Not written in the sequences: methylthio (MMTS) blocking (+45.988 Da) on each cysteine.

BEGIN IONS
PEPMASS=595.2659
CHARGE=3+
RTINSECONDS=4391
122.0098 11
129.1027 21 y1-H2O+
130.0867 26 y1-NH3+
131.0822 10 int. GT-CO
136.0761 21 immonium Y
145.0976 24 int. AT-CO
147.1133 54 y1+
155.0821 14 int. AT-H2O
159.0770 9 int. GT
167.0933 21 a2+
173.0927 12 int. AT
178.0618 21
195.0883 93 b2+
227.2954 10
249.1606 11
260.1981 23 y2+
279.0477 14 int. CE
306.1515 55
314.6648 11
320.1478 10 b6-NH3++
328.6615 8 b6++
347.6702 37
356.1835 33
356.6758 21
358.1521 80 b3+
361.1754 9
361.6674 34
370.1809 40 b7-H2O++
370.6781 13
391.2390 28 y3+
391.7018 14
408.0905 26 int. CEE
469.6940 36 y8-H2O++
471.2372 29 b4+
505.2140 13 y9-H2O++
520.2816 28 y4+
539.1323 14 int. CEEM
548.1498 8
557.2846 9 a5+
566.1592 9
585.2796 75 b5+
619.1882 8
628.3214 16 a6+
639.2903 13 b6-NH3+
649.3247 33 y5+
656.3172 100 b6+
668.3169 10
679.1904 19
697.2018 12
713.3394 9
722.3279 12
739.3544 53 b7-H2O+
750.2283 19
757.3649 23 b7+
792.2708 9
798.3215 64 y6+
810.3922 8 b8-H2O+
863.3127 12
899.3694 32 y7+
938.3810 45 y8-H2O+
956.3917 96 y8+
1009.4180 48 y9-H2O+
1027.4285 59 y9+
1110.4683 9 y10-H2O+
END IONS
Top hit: GHYLNATAGTCEEMIK - 0.50; else GHYLNATAGTCEEMLK - 0.50
Measured neutral mass: 1782.776 Da

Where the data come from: The biological material was derived from Arabidopsis thaliana. Conditions of this sample: strain: Col-0; material: seedlings, 7-day-old; extract: streptavidin pull-down of biotinylated proteins, on-bead trypsin digest. Digestion was done with trypsin. Instrument = Orbitrap Exploris 480; fragmentation = HCD.